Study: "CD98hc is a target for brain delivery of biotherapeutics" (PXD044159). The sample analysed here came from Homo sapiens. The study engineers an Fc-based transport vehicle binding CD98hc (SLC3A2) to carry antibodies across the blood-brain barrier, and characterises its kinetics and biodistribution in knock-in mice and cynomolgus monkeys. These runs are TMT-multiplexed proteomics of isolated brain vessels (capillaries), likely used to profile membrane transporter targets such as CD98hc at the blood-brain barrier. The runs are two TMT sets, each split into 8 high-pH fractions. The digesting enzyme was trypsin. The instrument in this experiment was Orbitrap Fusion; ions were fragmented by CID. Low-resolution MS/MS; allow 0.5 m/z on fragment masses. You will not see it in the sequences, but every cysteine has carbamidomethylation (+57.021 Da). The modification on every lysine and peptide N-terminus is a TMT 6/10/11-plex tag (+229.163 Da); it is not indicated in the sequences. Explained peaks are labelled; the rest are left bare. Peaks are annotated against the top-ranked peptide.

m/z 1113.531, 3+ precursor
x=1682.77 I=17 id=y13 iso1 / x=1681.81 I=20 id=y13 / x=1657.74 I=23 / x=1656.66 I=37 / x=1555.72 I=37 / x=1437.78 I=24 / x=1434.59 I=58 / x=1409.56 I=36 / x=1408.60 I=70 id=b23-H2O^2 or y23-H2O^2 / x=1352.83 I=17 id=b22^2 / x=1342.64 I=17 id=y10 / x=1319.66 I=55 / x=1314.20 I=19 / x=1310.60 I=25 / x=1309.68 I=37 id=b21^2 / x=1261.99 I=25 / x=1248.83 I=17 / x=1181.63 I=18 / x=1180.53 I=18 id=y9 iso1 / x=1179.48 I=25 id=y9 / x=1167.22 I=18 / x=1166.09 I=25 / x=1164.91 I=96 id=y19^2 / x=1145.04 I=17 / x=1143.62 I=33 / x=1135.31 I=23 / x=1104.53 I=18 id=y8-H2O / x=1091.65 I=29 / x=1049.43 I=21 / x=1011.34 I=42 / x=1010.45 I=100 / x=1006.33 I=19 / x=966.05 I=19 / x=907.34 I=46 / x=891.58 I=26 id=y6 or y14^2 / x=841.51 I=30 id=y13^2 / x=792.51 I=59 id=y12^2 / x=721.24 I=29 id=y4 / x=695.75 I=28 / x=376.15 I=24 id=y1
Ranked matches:
1. CDYEN[Deamidated]VPTTVFTPLEYGACGLSEEK	likely
Observed mass: 3337.571 Da